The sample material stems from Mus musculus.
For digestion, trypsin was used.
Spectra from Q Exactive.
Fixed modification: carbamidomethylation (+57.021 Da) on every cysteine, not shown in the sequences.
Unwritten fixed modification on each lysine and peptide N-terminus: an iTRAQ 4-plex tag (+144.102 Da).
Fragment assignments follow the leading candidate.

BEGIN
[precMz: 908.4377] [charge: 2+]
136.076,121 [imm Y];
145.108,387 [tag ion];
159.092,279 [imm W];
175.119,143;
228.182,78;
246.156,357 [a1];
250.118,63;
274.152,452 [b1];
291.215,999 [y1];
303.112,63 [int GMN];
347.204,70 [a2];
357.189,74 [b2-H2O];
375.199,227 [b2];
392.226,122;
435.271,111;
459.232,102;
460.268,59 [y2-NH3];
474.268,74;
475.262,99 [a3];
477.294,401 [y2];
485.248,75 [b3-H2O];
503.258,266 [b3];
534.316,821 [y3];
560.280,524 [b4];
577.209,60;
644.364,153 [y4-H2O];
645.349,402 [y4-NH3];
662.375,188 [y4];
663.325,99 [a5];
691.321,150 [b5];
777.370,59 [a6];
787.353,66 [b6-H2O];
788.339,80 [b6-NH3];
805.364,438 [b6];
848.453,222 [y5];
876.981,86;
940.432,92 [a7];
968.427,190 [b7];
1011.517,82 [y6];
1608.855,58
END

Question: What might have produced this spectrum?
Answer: ETQGMNYWQGWK - almost certain

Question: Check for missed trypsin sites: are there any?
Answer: No, none.

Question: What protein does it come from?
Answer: Lysozyme-like protein 1 (Lyzl1, Q9CPX3), residues 119 to 130.

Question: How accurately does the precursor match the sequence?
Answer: Theoretical m/z = 908.4400, thus error = -2.5 ppm.

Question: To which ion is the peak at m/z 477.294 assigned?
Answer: m/z: 477.294 | Ion: y2 | Description: the last 2 residues (WK), charge 1+